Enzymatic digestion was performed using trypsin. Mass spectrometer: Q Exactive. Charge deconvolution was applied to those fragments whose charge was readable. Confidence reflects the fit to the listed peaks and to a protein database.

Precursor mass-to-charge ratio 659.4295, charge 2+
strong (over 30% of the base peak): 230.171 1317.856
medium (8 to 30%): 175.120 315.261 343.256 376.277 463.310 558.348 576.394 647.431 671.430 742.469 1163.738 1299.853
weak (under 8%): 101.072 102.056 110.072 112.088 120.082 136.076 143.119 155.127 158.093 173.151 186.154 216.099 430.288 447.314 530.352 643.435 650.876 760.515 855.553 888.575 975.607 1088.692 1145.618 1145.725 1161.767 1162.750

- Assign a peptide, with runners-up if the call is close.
  (tmt)-LSQIAISK(tmt), probability 99%

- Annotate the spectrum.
  * 101.072 = imm Q
* 230.171 = cleaved tag
* 315.261 = a1
* 343.256 = b1
* 376.277 = y1
* 430.288 = b2
* 463.310 = y2
* 530.352 = a3
* 558.348 = b3
* 576.394 = y3
* 643.435 = a4
* 647.431 = y4
* 671.430 = b4
* 742.469 = b5
* 760.515 = y5
* 855.553 = b6
* 888.575 = y6
* 975.607 = y7
* 1317.856 = prec

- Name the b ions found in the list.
  b1, b2, b3, b4, b5 and b6.